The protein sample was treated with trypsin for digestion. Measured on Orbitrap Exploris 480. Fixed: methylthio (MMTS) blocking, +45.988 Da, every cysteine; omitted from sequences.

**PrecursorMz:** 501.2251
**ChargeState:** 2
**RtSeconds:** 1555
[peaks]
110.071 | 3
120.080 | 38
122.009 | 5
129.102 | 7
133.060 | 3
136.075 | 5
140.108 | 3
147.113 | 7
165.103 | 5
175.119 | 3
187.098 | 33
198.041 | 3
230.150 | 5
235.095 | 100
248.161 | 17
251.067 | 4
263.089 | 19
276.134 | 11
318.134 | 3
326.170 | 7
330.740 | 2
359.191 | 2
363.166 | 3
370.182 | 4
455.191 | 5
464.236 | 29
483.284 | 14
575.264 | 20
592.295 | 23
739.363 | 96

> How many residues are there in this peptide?
Peptide length = 8 residues.

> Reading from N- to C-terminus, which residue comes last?
Lysine (K)

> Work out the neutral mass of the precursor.
Take the m/z, subtract 1.00728, multiply what remains by 2, and you get 1000.436 Da.

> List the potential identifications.
CLFQSETK
Reliability: 0.99

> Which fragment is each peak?
120.08 (imm(F)), 122.01 (a1), 129.10 (y1-18), 147.11 (y1), 230.15 (y2-18), 235.10 (a2), 248.16 (y2), 263.09 (b2), 276.13 (int(FQ)), 359.19 (y3-18), 363.17 (int(FQS)), 370.18 (y6^2), 464.24 (y4), 575.26 (y5-17), 592.30 (y5), 739.36 (y6)

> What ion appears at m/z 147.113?
Peak m/z 147.113 -> y1: the last residue (K), charge 1+.

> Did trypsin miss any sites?
No missed sites.